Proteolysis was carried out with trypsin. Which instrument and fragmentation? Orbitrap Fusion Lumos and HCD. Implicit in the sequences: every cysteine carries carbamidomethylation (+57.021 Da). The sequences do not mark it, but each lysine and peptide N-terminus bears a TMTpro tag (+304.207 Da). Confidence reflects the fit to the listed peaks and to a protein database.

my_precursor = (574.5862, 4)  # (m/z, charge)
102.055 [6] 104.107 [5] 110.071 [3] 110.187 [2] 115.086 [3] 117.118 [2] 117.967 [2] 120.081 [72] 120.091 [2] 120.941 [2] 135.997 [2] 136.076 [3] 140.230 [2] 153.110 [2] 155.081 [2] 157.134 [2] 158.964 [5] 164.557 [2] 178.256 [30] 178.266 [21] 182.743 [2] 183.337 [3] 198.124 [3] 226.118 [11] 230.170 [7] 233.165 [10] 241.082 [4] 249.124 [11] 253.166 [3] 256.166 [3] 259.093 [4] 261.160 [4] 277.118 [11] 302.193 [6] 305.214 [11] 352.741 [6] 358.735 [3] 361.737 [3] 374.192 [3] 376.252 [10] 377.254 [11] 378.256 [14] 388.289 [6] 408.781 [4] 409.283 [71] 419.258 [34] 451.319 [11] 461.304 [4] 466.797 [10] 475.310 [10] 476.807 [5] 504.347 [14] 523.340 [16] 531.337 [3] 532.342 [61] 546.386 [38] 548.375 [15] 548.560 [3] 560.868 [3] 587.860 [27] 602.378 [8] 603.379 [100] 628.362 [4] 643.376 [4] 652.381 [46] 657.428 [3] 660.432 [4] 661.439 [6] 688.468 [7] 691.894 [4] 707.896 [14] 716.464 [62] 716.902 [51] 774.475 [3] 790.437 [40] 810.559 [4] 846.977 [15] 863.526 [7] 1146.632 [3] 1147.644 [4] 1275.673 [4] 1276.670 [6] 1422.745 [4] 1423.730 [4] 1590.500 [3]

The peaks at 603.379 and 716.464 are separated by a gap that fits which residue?
The residue mass of leucine or isoleucine (L/I) is 113.084, which matches the gap of 113.085.

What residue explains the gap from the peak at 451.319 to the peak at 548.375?
The gap is 97.056, which matches proline (P), residue mass 97.053.

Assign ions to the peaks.
451.319 is y1 +K | 548.375 is y2 +P | 352.741 is y3^2 +R | 409.283 is y4^2 +I | 466.797 is y5^2 +D | 523.340 is y6^2 +L | 587.860 is y7^2 +E | 652.381 is y8^2 +E | 716.902 is y9^2 +E | 790.437 is y10^2 +F | 846.977 is y11^2 +L | 419.258 is b1 +N | 532.342 is b2 +L | 603.379 is b3 +A | 716.464 is b4 +L | 863.526 is b5 +F | 643.376 is y8-H2O^2 | 707.896 is y9-H2O^2 | 504.347 is a2 | 688.468 is a4 | 233.165 is internal-LF-CO | 241.082 is internal-EE-H2O | 249.124 is internal-FE-CO | 259.093 is internal-EE | 261.160 is internal-LF | 277.118 is internal-FE | 102.055 is immonium E | 120.081 is immonium F | 305.214 is cleaved tag

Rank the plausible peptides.
NLALFEEELDIRPK [0.99]

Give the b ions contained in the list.
b1, b2, b3, b4 and b5.

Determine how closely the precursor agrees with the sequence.
From the calculated m/z, 574.5856, an error of +1.1 ppm follows.

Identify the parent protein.
Solute carrier family 12 member 4 (Slc12a4, Q9JIS8), residues 65 to 78.

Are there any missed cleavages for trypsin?
Missed sites: 0.